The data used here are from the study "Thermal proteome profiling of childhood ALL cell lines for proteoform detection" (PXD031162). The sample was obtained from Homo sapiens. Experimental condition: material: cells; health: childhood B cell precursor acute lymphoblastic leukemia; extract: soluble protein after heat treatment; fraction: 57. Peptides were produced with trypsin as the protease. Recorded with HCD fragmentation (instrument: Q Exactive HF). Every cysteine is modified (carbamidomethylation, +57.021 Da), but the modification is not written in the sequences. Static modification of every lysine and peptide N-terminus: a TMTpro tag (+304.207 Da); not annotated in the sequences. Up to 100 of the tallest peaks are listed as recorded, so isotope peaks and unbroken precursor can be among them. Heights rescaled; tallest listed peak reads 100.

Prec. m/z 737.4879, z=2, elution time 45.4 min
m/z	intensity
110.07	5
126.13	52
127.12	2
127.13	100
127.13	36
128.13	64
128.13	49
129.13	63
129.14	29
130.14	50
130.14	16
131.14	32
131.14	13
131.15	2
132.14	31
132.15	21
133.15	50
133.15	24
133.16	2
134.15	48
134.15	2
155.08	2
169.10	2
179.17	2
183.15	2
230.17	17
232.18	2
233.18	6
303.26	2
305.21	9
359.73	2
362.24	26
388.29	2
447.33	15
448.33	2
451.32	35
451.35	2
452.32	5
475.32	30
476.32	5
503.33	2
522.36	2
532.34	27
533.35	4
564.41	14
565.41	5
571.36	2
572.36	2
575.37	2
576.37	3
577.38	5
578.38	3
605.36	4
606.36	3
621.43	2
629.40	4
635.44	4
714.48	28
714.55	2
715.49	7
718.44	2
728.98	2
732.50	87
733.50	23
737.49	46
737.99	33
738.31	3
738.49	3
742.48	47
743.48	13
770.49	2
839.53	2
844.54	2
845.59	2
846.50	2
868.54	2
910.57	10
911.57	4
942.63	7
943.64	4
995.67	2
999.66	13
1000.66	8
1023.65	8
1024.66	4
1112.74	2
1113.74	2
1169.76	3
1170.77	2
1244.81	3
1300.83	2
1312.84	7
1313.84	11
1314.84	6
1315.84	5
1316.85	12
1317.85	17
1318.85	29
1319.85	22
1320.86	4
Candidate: GIGPIPAIK - 0.99
Mods: only the fixed ones
Monoisotopic mass: 1472.9576 Da
Share of listed intensity explained: 85%
Backbone bonds with an ion: 8 of 8
Source protein: Acetyl-CoA acetyltransferase, cytosolic (ACAT2, Q9BWD1)
Protein positions: 294-302
Species: Homo sapiens
Observed mass: 1472.961 Da
Order taken from the database: none
Identified fragments:
m/z 127.13: reporter
m/z 732.50: y4
m/z 128.13: reporter
m/z 129.13: reporter
m/z 126.13: reporter
m/z 133.15: reporter
m/z 130.14: reporter
m/z 128.13: reporter
m/z 134.15: reporter
m/z 742.48: b5
m/z 737.49: prec^2
m/z 127.13: reporter
m/z 451.32: y1
m/z 737.99: prec^2+i
m/z 131.14: reporter
m/z 132.14: reporter
m/z 475.32: b2
m/z 129.14: reporter
m/z 714.48: y4-H2O
m/z 532.34: b3
m/z 362.24: b1
m/z 133.15: reporter
m/z 733.50: y4+i
m/z 132.15: reporter
m/z 130.14: reporter
m/z 447.33: a2
m/z 564.41: y2
m/z 743.48: b5+i
m/z 131.14: reporter
m/z 999.66: y7
m/z 910.57: b7
m/z 305.21: tag ion
m/z 1023.65: b8
m/z 1000.66: y7+i
m/z 715.49: y4-H2O+i
m/z 942.63: y6
m/z 452.32: y1+i
m/z 476.32: b2+i
m/z 565.41: y2+i
m/z 1024.66: b8+i
m/z 533.35: b3+i
m/z 911.57: b7+i
m/z 635.44: y3
m/z 629.40: b4
m/z 943.64: y6+i
m/z 738.49: prec^2+2i
m/z 839.53: b6
m/z 127.12: reporter
m/z 133.16: reporter
m/z 169.10: int. PA
m/z 134.15: reporter
m/z 1112.74: y8
m/z 131.15: reporter
m/z 448.33: a2+i
m/z 155.08: int. GP
m/z 845.59: y5
m/z 1113.74: y8+i